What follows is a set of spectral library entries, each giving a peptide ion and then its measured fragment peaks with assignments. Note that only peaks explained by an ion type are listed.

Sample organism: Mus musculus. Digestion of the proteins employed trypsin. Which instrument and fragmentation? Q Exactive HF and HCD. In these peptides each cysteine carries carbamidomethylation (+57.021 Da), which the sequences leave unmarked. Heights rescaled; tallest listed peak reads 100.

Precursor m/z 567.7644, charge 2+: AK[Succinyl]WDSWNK
129.102 <100> [y1-H2O]
835.373 <82> [y6]
300.155 <71> [b2]
261.156 <59> [y2]
147.113 <45> [y1]
159.092 <43> [immonium W]
534.266 <41> [y4]
649.294 <34> [y5]
130.086 <29> [y1-NH3]
389.145 <25> [WDS internal]
283.128 <21> [b2-NH3]
517.245 <17> [y4-NH3]
447.236 <14> [y3]
371.136 <12> [WDS-H2O internal]
244.130 <11> [y2-NH3]
282.145 <10> [b2-H2O]
P(correct): 99%

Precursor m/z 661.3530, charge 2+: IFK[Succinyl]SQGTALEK
233.165 <100> [a2]
833.436 <97> [y8]
120.081 <90> [immonium F]
1061.547 <37> [y9]
618.345 <34> [y6]
129.102 <28> [y1-H2O]
147.113 <27> [y1]
261.160 <26> [b2]
376.185 <23> [FK[Succinyl] internal]
489.271 <22> [b3]
276.154 <21> [y2]
389.239 <18> [y3]
258.145 <18> [y2-H2O]
130.086 <15> [y1-NH3]
746.410 <13> [y7]
460.279 <13> [y4]
729.378 <11> [y7-NH3]
445.205 <11> [FK[Succinyl]S-H2O internal]
604.813 <9> [y10^2+]
531.278 <8> [y9^2+]
561.326 <8> [y5]
815.427 <8> [y8-H2O]
1208.610 <7> [y10]
316.152 <7> [K[Succinyl]S internal]
558.287 <6> [b4-H2O]
522.269 <5> [y9-H2O^2+]
728.394 <5> [y7-H2O]
463.219 <5> [FK[Succinyl]S internal]
358.175 <5> [QGTA internal]
471.257 <5> [b3-H2O]
298.141 <5> [K[Succinyl]S-H2O internal]
444.209 <5> [K[Succinyl]SQ internal]
472.241 <4> [b3-NH3]
288.155 <4> [K[Succinyl]S-CO internal]
1043.533 <3> [y9-H2O]
243.133 <3> [LE internal]
343.200 <3> [GTAL internal]
P(correct): 99%